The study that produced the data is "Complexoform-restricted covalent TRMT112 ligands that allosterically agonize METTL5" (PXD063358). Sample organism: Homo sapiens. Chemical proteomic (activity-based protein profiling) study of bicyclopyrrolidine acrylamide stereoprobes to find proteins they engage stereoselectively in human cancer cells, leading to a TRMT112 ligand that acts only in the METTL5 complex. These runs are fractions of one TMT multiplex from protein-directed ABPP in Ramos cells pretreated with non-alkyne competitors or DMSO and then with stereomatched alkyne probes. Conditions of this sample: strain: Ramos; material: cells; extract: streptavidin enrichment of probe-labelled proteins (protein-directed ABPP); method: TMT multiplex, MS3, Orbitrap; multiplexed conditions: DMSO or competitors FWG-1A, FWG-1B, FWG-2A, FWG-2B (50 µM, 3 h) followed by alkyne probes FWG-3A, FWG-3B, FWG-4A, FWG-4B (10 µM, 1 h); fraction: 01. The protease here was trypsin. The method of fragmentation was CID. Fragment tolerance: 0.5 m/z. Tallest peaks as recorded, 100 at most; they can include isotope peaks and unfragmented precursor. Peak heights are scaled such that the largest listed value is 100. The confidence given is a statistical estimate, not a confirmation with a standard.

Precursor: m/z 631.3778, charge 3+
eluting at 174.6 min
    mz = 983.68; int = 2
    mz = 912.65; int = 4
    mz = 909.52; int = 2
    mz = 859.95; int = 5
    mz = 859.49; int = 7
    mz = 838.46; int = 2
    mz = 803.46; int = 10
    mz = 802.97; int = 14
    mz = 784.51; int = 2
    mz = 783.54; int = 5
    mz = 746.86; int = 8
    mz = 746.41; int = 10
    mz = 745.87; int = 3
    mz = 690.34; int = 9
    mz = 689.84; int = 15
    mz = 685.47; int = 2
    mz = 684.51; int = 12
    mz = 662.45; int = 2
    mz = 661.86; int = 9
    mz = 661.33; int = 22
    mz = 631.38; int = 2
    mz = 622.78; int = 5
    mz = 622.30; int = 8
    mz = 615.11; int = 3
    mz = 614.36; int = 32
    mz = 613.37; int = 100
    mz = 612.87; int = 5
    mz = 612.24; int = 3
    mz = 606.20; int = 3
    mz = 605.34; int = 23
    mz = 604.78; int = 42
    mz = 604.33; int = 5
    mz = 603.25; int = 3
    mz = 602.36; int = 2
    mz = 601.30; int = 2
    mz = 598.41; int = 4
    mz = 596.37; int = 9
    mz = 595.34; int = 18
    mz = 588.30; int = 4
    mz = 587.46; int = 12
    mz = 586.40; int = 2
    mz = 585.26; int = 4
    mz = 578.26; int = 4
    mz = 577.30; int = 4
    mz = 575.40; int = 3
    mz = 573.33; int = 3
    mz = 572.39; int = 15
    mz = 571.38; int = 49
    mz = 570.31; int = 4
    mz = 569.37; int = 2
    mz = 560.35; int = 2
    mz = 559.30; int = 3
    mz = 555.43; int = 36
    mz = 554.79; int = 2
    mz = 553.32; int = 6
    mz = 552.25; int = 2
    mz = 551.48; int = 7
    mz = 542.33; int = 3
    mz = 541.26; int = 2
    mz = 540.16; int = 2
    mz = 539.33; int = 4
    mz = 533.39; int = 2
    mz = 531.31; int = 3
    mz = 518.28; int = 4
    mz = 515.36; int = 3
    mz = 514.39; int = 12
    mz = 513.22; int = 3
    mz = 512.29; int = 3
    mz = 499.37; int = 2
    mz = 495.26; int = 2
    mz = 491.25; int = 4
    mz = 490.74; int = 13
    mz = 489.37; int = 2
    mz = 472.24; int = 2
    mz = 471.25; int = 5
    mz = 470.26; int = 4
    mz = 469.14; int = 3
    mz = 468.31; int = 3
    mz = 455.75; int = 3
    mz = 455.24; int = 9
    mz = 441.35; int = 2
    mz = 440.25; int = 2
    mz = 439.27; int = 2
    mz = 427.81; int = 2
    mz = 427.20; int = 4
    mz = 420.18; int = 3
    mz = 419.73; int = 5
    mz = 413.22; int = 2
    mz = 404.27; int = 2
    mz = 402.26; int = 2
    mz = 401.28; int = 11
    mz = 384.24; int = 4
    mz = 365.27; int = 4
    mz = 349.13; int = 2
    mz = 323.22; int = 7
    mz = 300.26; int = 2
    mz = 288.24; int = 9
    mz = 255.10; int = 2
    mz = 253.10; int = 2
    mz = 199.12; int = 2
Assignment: [+304.2071]-EVYAAAAEVLGLILR
Confidence in the match: fairly confident, 90%
PTMs: a TMTpro tag on the N-terminus
Calculated mass: 1891.1103 Da
Mass error: +0.7 ppm
Intensity explained: 40%
Stretches of unproven order: E1-V2, Y3-A5, L14-R15
Fragment annotation: 288.24 y2 | 401.28 y3 | 402.26 y3+i | 455.24 b6^2 | 490.74 b7^2 | 514.39 y4 | 533.39 b2 | 555.43 b8^2 | 571.38 y5 | 572.39 y5+i | 604.78 b9^2 | 661.33 b10^2 | 684.51 y6 | 685.47 y6+i | 689.84 b11^2 | 746.41 b12^2 | 783.54 y7 | 784.51 y7+i | 802.97 b13^2 | 838.46 b5 | 909.52 b6 | 912.65 y8 | 983.68 y9